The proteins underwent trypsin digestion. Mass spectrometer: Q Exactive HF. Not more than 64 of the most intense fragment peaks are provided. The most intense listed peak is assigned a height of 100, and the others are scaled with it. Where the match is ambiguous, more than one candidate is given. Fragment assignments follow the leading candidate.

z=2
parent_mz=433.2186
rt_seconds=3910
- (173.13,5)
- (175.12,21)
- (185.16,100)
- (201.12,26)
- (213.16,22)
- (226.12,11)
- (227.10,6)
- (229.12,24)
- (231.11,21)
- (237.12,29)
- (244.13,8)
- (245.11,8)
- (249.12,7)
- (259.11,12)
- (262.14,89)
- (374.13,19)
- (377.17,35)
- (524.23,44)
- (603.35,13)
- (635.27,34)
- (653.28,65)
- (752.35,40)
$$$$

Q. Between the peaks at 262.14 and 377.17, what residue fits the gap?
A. That is a gap of 115.03, so it matches aspartate (D) (residue mass 115.03).

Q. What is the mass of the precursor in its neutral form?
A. The calculation (m/z − 1.00728) × 2 returns 864.423 Da.

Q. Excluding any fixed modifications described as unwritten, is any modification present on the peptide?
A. Nope.

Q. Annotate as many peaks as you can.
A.
185.16 a2
201.12 VE-28 internal
213.16 b2
229.12 VE internal
244.13 y2-18
245.11 y2-17
262.14 y2
377.17 y3
524.23 y4
635.27 y5-18
653.28 y5
752.35 y6

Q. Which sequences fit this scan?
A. IVEFDDK 85%

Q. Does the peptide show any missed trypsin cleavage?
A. Missed cleavages: none.

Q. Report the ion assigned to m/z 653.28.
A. The peak at m/z 653.28 comes from y5, that is, the last 5 residues (EFDDK), charge 1+.